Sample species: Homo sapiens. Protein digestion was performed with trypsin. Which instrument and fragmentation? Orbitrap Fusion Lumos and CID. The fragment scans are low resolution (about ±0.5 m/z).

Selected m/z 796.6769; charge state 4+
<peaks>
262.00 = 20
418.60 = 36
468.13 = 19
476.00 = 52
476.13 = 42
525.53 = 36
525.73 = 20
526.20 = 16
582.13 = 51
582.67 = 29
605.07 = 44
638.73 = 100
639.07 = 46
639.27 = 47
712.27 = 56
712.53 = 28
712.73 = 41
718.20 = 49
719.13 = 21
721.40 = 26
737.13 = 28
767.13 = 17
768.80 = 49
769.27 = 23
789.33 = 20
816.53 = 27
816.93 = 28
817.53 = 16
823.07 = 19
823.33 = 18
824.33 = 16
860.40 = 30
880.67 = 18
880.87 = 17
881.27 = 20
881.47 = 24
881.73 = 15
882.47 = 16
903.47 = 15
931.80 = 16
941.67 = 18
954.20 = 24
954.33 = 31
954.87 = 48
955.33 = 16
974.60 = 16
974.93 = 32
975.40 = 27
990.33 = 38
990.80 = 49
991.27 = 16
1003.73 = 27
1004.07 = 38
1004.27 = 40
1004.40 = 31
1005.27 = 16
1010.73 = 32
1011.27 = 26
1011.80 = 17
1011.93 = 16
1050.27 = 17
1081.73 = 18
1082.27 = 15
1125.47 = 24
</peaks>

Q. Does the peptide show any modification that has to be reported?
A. Modified: yes (a TMTpro tag on the N-terminus and oxidation on M4).

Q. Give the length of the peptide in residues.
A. Residue count: 26.

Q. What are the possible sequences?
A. (tmtpro)-DLGM(ox)VVDLIFLNTEVSLSQALEDVSR
How sure: 0.99
Not ruled out: nothing close

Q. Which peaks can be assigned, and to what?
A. y2 = 262.00, y4 = 476.00, y5 = 605.07, y6 = 718.20, y7 = 789.33, y9 = 1004.27, y14^2 = 767.13, y16^2 = 881.27, y17^2 = 954.87, y18^2 = 1010.73, b4 = 737.13, b7 = 1050.27, b15^2 = 990.80, b14-H2O^2 = 931.80

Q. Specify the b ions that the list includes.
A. b4, b7 and b15.

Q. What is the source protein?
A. Nuclear receptor coactivator 5 (NCOA5, Q9HCD5), residues 222 to 247.